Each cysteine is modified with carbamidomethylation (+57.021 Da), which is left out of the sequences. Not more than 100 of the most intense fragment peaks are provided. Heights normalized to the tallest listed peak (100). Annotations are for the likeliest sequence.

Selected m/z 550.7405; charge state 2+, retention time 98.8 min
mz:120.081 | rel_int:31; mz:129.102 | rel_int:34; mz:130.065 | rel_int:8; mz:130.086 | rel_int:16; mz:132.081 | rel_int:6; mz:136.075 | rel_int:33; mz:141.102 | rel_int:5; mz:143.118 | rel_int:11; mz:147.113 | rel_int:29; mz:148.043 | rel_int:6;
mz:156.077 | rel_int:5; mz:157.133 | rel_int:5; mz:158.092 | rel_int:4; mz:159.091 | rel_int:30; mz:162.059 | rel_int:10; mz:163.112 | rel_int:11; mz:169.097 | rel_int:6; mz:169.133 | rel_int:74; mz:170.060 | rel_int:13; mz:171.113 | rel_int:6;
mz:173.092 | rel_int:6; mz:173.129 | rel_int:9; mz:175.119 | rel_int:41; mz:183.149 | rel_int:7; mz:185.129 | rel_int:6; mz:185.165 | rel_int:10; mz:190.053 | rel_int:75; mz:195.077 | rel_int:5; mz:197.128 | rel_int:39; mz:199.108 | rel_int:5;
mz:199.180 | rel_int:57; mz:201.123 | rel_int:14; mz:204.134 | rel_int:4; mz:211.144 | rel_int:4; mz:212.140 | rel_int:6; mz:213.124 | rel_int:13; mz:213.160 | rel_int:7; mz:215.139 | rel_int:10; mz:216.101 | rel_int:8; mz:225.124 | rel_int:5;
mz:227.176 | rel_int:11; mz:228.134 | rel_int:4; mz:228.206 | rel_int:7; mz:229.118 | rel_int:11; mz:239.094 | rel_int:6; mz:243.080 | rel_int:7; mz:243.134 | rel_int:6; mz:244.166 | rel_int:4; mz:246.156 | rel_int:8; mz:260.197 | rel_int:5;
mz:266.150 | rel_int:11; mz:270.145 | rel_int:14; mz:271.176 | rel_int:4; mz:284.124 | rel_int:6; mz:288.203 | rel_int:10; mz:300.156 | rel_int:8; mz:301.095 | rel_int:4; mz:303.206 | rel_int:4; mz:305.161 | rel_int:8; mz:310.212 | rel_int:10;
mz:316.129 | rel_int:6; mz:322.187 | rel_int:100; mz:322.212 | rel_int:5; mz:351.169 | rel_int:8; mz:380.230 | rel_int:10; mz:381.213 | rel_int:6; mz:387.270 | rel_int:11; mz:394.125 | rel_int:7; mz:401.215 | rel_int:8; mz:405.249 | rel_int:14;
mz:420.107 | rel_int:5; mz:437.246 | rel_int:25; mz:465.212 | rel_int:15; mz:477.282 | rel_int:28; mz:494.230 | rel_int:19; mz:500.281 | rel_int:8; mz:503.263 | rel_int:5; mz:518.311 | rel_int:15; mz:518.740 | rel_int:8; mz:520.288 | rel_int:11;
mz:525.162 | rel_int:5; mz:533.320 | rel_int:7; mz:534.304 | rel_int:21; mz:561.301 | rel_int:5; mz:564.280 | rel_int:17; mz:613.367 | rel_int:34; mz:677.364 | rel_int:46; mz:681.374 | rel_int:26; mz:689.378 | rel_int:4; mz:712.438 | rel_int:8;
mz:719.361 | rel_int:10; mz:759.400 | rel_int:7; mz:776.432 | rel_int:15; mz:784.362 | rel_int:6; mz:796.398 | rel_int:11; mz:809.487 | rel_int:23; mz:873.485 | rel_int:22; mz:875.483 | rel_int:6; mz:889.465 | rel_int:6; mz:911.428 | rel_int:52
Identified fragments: 175.119 = y(1) +R; 288.203 = y(2) +L; 387.270 = y(3) +V; 518.311 = y(4) +M; 681.374 = y(5) +Y; 796.398 = y(6) +D; 911.428 = y(7) +D; 190.053 = b(1) +[Acetyl]-M[Oxidation]; 420.107 = b(3) +DD; 158.092 = y(1)-NH3; 271.176 = y(2)-NH3; 162.059 = a(1); 518.740 = precursor-CH4SO++; 394.125 = internal DDY; 525.162 = internal DDYM; 136.075 = immonium Y
Matches:
  [Acetyl]-M[Oxidation]DDYMVLR: almost certain
PTMs: acetylation on the N-terminus and oxidation on M1
Precursor error: -1.2 ppm
Explained intensity: 22%
Backbone bonds with an ion: 7 of 7
Species: Homo sapiens
Measured neutral mass: 1099.466 Da
Probable second peptide in the scan: LIPVLVNGM[Oxidation]K/2 at m/z 550.33, with 147.113 = y(1); 227.176 = b(2); 351.169 = y(3); 465.212 = y(4); 564.280 = y(5); 677.364 = y(6); 776.432 = y(7); 873.485 = y(8)

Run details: Source organism: Homo sapiens. Sample details: strain: MOLM-14; material: cells; genotype: NRAS G12C; extract: multiplexed kinase inhibitor bead enrichment. Cleavage enzyme: trypsin. The peptide ions were fragmented by HCD; the mass spectrometer was Q Exactive HF.